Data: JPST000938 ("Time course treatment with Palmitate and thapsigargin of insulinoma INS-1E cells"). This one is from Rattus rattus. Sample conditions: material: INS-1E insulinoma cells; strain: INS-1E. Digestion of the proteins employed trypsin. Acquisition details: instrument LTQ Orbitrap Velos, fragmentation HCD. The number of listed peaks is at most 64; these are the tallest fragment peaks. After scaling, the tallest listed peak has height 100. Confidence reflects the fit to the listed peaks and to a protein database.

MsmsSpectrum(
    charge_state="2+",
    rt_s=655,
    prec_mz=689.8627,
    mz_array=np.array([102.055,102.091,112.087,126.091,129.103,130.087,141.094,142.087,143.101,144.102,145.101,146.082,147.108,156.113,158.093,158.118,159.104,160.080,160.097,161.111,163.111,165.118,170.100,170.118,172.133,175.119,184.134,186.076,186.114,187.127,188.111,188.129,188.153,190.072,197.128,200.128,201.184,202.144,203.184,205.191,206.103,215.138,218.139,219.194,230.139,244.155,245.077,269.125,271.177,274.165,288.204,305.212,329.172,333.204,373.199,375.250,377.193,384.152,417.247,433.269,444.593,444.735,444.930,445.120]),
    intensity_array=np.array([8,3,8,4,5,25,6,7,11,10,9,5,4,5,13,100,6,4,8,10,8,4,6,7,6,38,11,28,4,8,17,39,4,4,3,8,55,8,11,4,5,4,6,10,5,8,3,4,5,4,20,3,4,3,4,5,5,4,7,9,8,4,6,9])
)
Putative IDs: {"[iTRAQ8plex]-QEREDELR": "90%"}
Modified residues: an iTRAQ 8-plex tag on the N-terminus | Calculated monoisotopic mass: 1377.7155 Da | Matched intensity: 17% | Bond coverage: 4 of 7 | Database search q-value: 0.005 | From protein: CLK4-associating serine/arginine rich protein (Clasrp, Q5HZB6) | Position in protein: 603-610 | Precursor neutral mass: 1377.711 Da | Residues whose order the peaks leave open: E2-D5
Ion assignments:
  102.055 E immonium
  112.087 R-NH3 immonium
  158.093 y1-NH3
  175.119 y1
  271.177 y2-NH3
  288.204 y2
  305.212 tag ion
  417.247 y3
  433.269 b1